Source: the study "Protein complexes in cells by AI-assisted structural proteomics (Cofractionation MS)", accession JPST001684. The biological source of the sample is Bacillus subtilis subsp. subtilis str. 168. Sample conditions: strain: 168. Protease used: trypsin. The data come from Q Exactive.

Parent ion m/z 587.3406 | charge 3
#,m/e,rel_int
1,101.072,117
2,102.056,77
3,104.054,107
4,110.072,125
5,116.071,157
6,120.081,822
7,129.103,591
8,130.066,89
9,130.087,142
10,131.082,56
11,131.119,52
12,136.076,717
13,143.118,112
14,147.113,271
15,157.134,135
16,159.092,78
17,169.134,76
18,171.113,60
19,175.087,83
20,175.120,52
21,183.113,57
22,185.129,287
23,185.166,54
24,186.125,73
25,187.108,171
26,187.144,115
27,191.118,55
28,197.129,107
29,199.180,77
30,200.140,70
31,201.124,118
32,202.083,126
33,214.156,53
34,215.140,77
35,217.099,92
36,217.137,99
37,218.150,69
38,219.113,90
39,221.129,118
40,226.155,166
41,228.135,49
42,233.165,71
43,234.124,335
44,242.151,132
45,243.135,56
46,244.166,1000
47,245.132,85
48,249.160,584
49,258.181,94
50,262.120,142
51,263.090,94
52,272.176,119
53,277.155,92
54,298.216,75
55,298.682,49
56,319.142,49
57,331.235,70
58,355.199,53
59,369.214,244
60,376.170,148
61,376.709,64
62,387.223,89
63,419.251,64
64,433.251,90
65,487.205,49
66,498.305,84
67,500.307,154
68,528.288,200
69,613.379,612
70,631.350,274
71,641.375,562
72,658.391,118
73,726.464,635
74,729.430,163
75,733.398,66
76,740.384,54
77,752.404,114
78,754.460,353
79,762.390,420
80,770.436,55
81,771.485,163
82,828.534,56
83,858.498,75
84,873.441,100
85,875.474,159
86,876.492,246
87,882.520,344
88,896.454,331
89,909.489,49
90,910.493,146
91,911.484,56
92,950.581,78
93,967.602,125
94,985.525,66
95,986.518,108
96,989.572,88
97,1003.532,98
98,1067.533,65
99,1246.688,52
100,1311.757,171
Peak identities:
272.176: y(2)
101.072: immonium Q
187.144: a(2)
104.054: immonium M
197.129: b(2)-H2O
102.056: immonium E
215.140: b(2)
1246.688: y(10)
175.120: y(1)
Top hit: TLVSIEQKLM[+31.9898]SLLPR, 0.25
Neutral mass: 1759.000 Da